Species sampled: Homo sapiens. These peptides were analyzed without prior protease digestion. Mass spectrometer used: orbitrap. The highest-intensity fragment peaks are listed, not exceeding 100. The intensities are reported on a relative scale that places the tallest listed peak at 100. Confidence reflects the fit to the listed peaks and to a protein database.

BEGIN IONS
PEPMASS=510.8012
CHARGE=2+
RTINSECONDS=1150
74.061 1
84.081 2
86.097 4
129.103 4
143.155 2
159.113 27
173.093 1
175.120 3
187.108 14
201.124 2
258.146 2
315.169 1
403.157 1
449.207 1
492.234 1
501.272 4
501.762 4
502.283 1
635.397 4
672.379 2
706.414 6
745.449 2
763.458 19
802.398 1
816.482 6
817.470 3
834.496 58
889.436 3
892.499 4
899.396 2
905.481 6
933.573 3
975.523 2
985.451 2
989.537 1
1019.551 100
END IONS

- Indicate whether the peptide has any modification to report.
  No.

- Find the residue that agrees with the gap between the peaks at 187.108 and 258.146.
  The spacing of 71.038 matches alanine (A), whose residue mass is 71.037.

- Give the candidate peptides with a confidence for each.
  SVAGAFRKGK, firm

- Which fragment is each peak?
  y5 (635.397), y7 (763.458), y8 (834.496), y9 (933.573), b2 (187.108), b3 (258.146), b4 (315.169), b8 (817.470), y1-H2O (129.103), a2 (159.113), parent-NH3²⁺ (502.283), immonium K-NH3 (84.081)

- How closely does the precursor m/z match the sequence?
  Expected m/z 510.8011; deviation +0.2 ppm.

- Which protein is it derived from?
  Atlastin-1 (ATL1, Q8WXF7), residues 71 to 80 (other genes whose proteins hold it: 2).